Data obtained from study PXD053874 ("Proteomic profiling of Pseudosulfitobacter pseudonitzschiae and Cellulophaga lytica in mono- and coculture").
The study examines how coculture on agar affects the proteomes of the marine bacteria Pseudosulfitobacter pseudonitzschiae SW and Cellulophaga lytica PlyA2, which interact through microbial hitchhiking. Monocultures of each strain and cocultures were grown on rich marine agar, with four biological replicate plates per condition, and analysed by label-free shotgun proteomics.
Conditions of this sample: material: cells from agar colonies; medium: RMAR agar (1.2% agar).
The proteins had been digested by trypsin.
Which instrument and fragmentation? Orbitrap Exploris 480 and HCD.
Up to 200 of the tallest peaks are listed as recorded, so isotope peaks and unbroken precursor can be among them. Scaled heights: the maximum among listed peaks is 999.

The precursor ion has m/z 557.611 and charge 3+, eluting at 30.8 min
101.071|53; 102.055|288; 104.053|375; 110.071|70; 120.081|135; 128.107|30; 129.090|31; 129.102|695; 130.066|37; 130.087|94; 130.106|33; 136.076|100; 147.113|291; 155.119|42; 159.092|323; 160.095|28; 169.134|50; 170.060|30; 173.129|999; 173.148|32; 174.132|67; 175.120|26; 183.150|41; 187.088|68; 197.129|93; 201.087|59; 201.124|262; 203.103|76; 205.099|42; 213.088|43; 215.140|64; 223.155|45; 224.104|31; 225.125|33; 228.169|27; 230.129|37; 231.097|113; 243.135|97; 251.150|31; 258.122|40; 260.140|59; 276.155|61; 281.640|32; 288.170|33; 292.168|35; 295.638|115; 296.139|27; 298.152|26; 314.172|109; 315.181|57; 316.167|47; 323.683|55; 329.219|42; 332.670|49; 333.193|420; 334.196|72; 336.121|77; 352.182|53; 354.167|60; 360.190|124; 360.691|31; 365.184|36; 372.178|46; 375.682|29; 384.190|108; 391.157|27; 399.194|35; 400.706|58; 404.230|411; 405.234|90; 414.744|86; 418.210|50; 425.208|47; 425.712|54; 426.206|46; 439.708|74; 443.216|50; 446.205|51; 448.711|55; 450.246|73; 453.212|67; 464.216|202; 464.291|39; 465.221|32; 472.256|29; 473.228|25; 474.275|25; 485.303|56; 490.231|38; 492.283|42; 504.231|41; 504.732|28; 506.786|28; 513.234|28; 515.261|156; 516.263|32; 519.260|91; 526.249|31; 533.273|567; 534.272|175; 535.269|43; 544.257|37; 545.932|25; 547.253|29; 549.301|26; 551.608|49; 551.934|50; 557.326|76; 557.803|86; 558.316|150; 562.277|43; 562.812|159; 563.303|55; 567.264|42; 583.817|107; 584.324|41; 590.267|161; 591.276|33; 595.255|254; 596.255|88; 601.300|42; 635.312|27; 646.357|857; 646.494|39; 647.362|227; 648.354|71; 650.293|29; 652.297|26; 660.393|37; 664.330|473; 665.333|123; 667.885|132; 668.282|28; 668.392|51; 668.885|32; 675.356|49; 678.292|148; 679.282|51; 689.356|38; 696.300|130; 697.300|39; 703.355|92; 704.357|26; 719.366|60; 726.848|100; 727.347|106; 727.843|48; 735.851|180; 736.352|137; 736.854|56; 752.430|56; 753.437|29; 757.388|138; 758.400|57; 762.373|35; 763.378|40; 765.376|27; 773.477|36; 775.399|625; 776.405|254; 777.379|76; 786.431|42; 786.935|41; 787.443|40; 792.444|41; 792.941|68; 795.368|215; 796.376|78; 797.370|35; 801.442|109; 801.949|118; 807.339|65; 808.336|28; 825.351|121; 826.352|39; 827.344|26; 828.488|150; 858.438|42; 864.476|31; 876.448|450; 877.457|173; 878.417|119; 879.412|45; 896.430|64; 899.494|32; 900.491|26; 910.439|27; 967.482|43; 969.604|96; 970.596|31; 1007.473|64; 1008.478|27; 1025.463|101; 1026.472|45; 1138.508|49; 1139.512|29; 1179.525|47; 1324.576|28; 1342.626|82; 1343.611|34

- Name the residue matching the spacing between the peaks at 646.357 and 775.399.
  The distance between the peaks is 129.042, which fits the residue mass of glutamate (E), 129.043.

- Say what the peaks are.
  147.113 is y1, 333.193 is y2, 404.230 is y3, 533.273 is y4, 646.357 is y5, 323.683 is y5^2+, 775.399 is y6, 876.448 is y7, 590.267 is y10^2+, 735.851 is y12^2+, 201.124 is b2, 329.219 is b3, 492.283 is b4, 549.301 is b5, 664.330 is b6, 332.670 is b6^2+, 795.368 is b7, 448.711 is b8^2+, 1025.463 is b9, 513.234 is b9^2+, 129.102 is y1-18, 130.087 is y1-17, 315.181 is y2-18, 316.167 is y2-17, 515.261 is y4-18, 757.388 is y6-18, 858.438 is y7-18, 726.848 is y12-18^2+, 474.275 is b4-18, 878.417 is b8-18, 439.708 is b8-18^2+, 504.231 is b9-18^2+, 173.129 is a2, 464.291 is a4, 551.608 is precursor-18^3+, 551.934 is precursor-17^3+, 201.087 is internal EA, 203.103 is internal TE-28, 213.088 is internal TE-18, 215.140 is internal EL-28, 225.125 is internal EL-18, 228.169 is internal VK, 230.129 is internal AW-28, 231.097 is internal TE, 243.135 is internal EL, 258.122 is internal AW, 292.168 is internal KY, 314.172 is internal LEA, 336.121 is internal YGD, 354.167 is internal ELE-18, 372.178 is internal ELE, 443.216 is internal ELEA, 464.216 is internal KYGD, 473.228 is internal TELE, 102.055 is E immonium, 104.053 is M immonium, 136.076 is Y immonium, 159.092 is W immonium, 130.106 is y1-18 M+1, 160.095 is W immonium M+1, 174.132 is a2 M+1, 334.196 is y2 M+1, 405.234 is y3 M+1, 465.221 is internal KYGD M+1, 504.732 is b9-18^2+ M+1, 516.263 is y4-18 M+1, 534.272 is y4 M+1, 647.362 is y5 M+1, 665.333 is b6 M+1, 727.347 is y12-18^2+ M+1, 727.843 is y12-18^2+ M+2, 736.352 is y12^2+ M+1, 736.854 is y12^2+ M+2, 776.405 is y6 M+1, 796.376 is b7 M+1, 877.457 is y7 M+1, 1026.472 is b9 M+1

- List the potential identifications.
  TVKYGDMTELEAWK, secure, 99%

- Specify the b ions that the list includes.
  b2, b3, b4, b5, b6, b7, b8 and b9.

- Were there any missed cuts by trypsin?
  Total missed: 1 (after K3).

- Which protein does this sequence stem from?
  Amidohydrolase (Celly_0272, F0RH69, Cellulophaga lytica), residues 867 to 880.

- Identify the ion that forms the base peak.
  m/z 173.129 is a2: the first 2 residues (TV), charge 1+, minus CO.